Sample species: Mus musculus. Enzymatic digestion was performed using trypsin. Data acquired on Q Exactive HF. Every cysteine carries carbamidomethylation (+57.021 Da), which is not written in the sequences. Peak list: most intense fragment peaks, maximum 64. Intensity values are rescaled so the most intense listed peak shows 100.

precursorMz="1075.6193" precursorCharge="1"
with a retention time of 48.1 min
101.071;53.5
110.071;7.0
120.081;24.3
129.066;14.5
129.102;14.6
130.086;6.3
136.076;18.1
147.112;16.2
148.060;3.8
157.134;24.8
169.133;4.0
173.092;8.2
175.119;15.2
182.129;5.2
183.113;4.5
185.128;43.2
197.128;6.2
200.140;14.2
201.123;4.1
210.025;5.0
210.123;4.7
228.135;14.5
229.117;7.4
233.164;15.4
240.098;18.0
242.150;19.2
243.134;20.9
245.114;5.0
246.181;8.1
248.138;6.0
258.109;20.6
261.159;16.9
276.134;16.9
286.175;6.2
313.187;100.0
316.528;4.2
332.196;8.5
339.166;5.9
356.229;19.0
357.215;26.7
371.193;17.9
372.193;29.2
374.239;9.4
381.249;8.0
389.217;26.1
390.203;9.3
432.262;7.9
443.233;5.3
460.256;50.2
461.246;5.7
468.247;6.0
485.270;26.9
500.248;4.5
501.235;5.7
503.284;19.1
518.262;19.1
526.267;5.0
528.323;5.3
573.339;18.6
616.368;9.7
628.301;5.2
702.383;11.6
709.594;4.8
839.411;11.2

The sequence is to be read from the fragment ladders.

The neutral mass is 1074.612 Da for the 1+ precursor at m/z 1075.6193.

With water plus a proton (19.018) as the starting point, the y ladder from the C-terminus reads:
y1 147.112: +128.094 = K
y2 246.181: +99.069 = V
y3 374.239: +128.058 = Q
y4 503.284: +129.045 = E
y5 616.368: +113.084 = L/I
The last y ion falls 459.25 short of MH+, which corresponds to unidentified residues

The b series goes from the N-terminus, and its starting value is a proton (1.007):
b2 185.128: +184.121 = a mass that would fit A + L/I
b3 313.187: +128.059 = Q
b4 460.256: +147.069 = F
b5 573.339: +113.083 = L/I
b6 702.383: +129.044 = E
From the last b ion to the whole peptide (MH+, less water): 355.23 = unidentified residues

That gives <gap 184.121>QFLEQVK; these steps do not settle the rest. Read L as L or I.

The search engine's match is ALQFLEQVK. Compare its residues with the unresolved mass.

- AL: calculated 184.121, observed 184.121
Peptide mass: 1074.607 Da (calculated).

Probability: 99%
Identified fragments:
ion	m/z
imm Q	101.071
imm F	120.081
y1-H2O	129.102
y1	147.112
a2	157.134
b2	185.128
y2	246.181
b3	313.187
y3-H2O	356.229
int(LEQ)	371.193
int(FLE-H2O)	372.193
y3	374.239
int(LQF)	389.217
int(FLE)	390.203
a4	432.262
b4-NH3	443.233
b4	460.256
y4-H2O	485.270
y4	503.284
int(QFLE)	518.262
b5	573.339
y5	616.368
b6	702.383